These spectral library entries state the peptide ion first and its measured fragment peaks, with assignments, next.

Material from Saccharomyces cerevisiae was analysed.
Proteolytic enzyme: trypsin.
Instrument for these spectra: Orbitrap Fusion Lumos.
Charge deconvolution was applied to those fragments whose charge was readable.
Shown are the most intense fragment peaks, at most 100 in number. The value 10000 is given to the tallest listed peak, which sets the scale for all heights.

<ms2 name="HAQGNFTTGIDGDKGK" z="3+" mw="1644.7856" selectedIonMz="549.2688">
<mz>183.124 183.149 186.087 186.124 189.970 197.129 204.134 211.144 213.171 215.139 225.124 243.135 246.156 253.166 270.193 297.124 306.653 308.951 314.181 315.166 321.575 324.085 332.193 332.230 334.129 341.267 369.668 375.200 410.112 411.182 447.197 447.691 456.296 476.209 476.247 484.716 485.218 497.745 501.315 504.278 508.228 510.241 519.214 531.245 537.201 592.294 619.305 625.297 627.300 630.361 655.297 666.244 669.280 690.286 708.296 729.427 732.395 739.332 765.312 766.318 789.411 809.362 820.693 822.410 837.328 886.419 890.457 893.373 902.451 914.418 968.480 1052.507 1078.495 1096.497</mz>
<y>699 2164 605 1322 503 2109 2456 1581 1345 2551 601 997 1307 963 1195 875 558 498 1118 701 671 629 623 685 688 970 1171 840 720 717 564 1248 707 967 3445 876 993 999 1116 1028 1803 938 963 1263 806 699 2434 844 2844 1266 1669 1558 899 786 672 3499 756 958 1724 2002 2427 7041 696 1571 662 793 2639 1171 677 742 1791 3398 3381 10000</y>
<ion>"" "" "" "y(2)-H2O+" "" "" "y(2)+" "" "" "" "" "" "" "" "" "" "" "" "" "" "" "" "" "y(3)+" "" "" "b(7)-H2O++" "" "" "" "" "" "" "" "" "" "" "" "" "y(5)+" "b(5)+" "" "" "" "" "" "y(6)+" "" "a(6)+" "" "b(6)+" "" "" "" "" "" "y(7)+" "" "" "" "y(8)+" "" "" "" "" "a(9)+" "y(9)+" "" "" "b(9)+" "" "" "" ""</ion>
</ms2>
Posterior probability: 99%

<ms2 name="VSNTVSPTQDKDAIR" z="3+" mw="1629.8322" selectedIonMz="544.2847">
<mz>183.112 183.664 184.071 185.165 187.108 188.103 198.087 201.123 202.082 216.098 224.102 244.166 269.161 270.145 281.137 283.065 283.140 285.120 288.157 297.156 301.151 303.131 315.167 356.193 357.177 359.241 366.178 367.164 384.188 385.171 393.518 402.199 438.236 442.193 461.241 463.196 464.746 473.751 474.267 476.579 478.745 513.273 526.227 529.229 556.791 570.785 602.363 627.385 656.848 671.350 713.869 717.390 748.875 757.385 757.877 767.385 775.422 828.429 845.450 872.474 946.496 1003.175 1017.700 1026.533 1043.551 1130.582 1229.651 1330.700 1444.741 1531.774</mz>
<y>166 161 160 228 1069 483 493 467 663 655 226 215 287 233 234 189 207 1011 269 419 309 479 369 251 327 1410 228 225 853 239 241 574 332 309 325 265 381 770 508 436 234 401 439 200 523 277 1097 415 592 299 385 1337 192 576 545 213 1030 231 903 3667 1534 214 228 207 10000 6958 2050 1110 906 1547</y>
<ion>"int. TV-H2O" "" "int. SN-H2O" "" "b(2)+" "int. NT-CO" "int. NT-H2O" "int. TV" "int. SN" "int. NT" "" "" "" "int. TVS-H2O" "" "" "b(3)-H2O+" "int. SNT-H2O" "int. TVS" "int. NTV-H2O" "b(3)+" "int. SNT" "int. NTV" "" "" "y(3)+" "" "" "b(4)-H2O+" "b(4)-NH3+" "" "b(4)+" "" "int. PTQD" "" "" "y(8)-H2O++" "y(8)++" "y(4)+" "" "" "y(9)-H2O++" "" "" "y(10)-H2O++" "b(11)-NH3++" "y(5)+" "" "y(12)-H2O++" "" "y(13)-H2O++" "y(6)+" "" "y(14)-H2O++" "y(14)-NH3++" "" "" "y(7)-NH3+" "y(7)+" "" "y(8)+" "" "" "" "y(9)+" "y(10)+" "y(11)+" "y(12)+" "y(13)+" "y(14)+"</ion>
</ms2>
Posterior probability: 99%